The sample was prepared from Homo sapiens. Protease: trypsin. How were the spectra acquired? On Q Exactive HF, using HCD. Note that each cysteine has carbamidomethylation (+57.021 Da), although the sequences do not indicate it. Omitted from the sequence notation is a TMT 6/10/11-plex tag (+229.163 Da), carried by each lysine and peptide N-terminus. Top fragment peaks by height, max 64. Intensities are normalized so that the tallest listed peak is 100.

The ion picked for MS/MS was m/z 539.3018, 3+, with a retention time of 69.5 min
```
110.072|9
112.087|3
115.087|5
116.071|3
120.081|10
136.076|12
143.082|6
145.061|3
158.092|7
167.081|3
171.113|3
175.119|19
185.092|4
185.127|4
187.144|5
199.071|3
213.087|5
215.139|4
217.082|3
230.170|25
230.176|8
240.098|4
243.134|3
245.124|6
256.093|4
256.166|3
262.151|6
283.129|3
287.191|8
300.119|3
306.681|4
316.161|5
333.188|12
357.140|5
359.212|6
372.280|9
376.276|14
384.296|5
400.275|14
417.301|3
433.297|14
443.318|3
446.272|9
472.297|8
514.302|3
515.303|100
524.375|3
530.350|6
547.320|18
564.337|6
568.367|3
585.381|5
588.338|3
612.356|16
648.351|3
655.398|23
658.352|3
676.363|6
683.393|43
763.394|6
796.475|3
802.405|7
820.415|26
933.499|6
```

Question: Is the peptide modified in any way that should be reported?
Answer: Modifications to report: none.

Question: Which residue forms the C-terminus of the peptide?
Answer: Residue: arginine (R).

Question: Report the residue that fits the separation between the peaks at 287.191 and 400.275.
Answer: Gap 113.084: leucine or isoleucine (L/I), residue mass 113.084.

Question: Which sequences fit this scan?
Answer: GLDPALGSETLASR, secure

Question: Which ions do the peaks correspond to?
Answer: b(3) (515.303); b(5) (683.393); y(8) (820.415); whole tag (230.170); a(5) (655.398); y(1) (175.119); y(5) (547.320); b(4) (612.356); b(2) (400.275); y(3) (333.188); a(2) (372.280); y(4) (446.272); b(1) (287.191); y(1)-NH3 (158.092); y(8)-H2O (802.405); y(7) (763.394); y(2)-NH3 (245.124); y(2) (262.151); y(9) (933.499); y(6) (676.363); y(3)-NH3 (316.161); int TL-CO (187.144); int DP (213.087); int TL (215.139); int DP-CO (185.092); int AL (185.127); int LG (171.113); int SE (217.082); y(6)-H2O (658.352); int SE-H2O (199.071); int GS (145.061); Imm-R-NH3 (112.087); b(6) (796.475)

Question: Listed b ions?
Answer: b1, b2, b3, b4, b5 and b6.

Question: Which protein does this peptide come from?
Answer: Small kinetochore-associated protein (KNSTRN, Q9Y448), residues 225 to 238.